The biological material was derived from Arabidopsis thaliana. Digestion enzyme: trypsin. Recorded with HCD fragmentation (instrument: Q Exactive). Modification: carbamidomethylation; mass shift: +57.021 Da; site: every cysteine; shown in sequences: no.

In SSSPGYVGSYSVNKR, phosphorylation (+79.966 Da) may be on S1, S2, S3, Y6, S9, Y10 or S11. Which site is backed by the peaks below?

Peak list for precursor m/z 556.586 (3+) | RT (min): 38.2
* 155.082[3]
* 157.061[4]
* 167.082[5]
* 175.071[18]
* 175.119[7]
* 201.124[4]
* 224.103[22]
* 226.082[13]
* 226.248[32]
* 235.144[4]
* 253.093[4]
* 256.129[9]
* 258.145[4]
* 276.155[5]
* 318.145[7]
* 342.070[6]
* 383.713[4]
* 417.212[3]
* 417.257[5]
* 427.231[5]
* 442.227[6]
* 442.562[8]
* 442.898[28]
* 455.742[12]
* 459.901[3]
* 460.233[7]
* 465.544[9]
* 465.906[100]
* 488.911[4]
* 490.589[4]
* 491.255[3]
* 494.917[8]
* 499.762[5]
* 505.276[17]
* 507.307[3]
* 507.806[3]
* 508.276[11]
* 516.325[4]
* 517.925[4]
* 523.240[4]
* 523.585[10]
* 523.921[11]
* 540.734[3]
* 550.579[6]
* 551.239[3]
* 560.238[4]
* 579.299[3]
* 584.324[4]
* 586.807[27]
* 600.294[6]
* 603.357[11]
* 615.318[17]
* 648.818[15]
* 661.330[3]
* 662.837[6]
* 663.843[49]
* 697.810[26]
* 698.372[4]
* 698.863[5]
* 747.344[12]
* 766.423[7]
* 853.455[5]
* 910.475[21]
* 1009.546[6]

Modified at S3: SSS(ph)PGYVGSYSVNKR. Looking at b2 at 175.071 and y13^2 at 747.344, the match is with S3, not with S2. Checked against b2 at 175.071 and y13^2 at 747.344: S3 fits, no fit for S1. The fragment evidence, y10^2 at 586.807, y11^2 at 615.318 and y12^2 at 663.843, agrees with S3 but not with Y6.

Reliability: good, 95%
Annotation: y12^2 = 663.843 | y12^3 = 442.898 | y10^2 = 586.807 | y8 = 910.475 | b2 = 175.071 | y11^2 = 615.318 | y9^2 = 505.276 | y13^2 = 747.344 | y8^2 = 455.742 | y5 = 603.357 | y6 = 766.423 | y1 = 175.119 | internal PGY = 318.145 | p-H2O^3 = 550.579 | b3 = 342.070 | y9 = 1009.546 | y3 = 417.257 | y7^2 = 427.231 | y7 = 853.455 | y4 = 516.325 | y6^2 = 383.713 | b2-H2O = 157.061 | internal PGYV = 417.212